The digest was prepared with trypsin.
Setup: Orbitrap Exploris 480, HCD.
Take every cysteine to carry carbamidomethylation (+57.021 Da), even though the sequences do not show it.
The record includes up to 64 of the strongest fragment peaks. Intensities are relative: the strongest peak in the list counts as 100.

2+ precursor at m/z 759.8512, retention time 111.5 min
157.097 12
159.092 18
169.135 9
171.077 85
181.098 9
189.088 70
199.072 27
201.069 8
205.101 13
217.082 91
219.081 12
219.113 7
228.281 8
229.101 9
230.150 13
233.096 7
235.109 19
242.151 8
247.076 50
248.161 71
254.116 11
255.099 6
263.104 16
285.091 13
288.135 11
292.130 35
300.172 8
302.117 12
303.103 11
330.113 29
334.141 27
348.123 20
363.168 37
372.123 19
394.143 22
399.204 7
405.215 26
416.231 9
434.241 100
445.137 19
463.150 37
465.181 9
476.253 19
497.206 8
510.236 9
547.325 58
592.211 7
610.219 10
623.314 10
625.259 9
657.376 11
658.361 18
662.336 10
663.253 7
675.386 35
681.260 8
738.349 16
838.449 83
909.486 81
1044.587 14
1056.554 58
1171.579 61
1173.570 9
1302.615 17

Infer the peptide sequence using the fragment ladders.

Precursor record: m/z 759.8512 | charge 2+ | neutral mass 1517.688 Da.

Start at 19.018 (water plus a proton) and follow the y series from the C-terminus:
y2 248.161: +229.143 = a mass that would fit K + T
y3 434.241: +186.080 = W
y4 547.325: +113.084 = L/I
y5 675.386: +128.061 = Q
y6 838.449: +163.063 = Y
y7 909.486: +71.037 = A
y8 1056.554: +147.068 = F
y9 1171.579: +115.025 = D
y10 1302.615: +131.036 = M
From the last y ion to the whole peptide (MH+): 216.08 = a mass that would fit D + T, or E + S

b ions: N-terminus first, starting mass one proton (1.007):
b2 217.082: +216.075 = a mass that would fit D + T, or E + S
b3 348.123: +131.041 = M
b4 463.150: +115.027 = D
b5 610.219: +147.069 = F
b6 681.260: +71.041 = A

Result: <gap 216.075>MDFAYQLW<gap 229.143>, incomplete where a mass is shown. Leu and Ile weigh the same, so both are written L.

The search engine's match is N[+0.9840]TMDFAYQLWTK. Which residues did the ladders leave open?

N[+0.9840]T accounts for the 216.075 gap (calc. 216.075).
TK accounts for the 229.143 gap (calc. 229.143).
The whole peptide comes to 1517.686 Da, against 1517.688 measured.

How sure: 0.99
Annotated peaks:
159.09 imm(W)
189.09 a2
199.07 b2-H2O
205.10 internal-TM-CO
217.08 b2
219.08 internal-MD-CO
219.11 internal-FA
230.15 y2-H2O
233.10 internal-TM
235.11 internal-AY
242.15 internal-QL
247.08 internal-MD
248.16 y2
263.10 internal-DF
288.14 internal-WT
292.13 internal-YQ
300.17 internal-LW
330.11 b3-H2O
334.14 internal-DFA
348.12 b3
363.17 internal-AYQ
394.14 internal-MDF
405.22 internal-YQL
416.23 y3-H2O
434.24 y3
445.14 b4-H2O
463.15 b4
465.18 internal-MDFA
476.25 internal-AYQL
497.21 internal-DFAY
510.24 internal-FAYQ
547.33 y4
592.21 b5-H2O
610.22 b5
657.38 y5-H2O
658.36 y5-NH3
675.39 y5
681.26 b6
838.45 y6
909.49 y7
1056.55 y8
1171.58 y9
1302.62 y10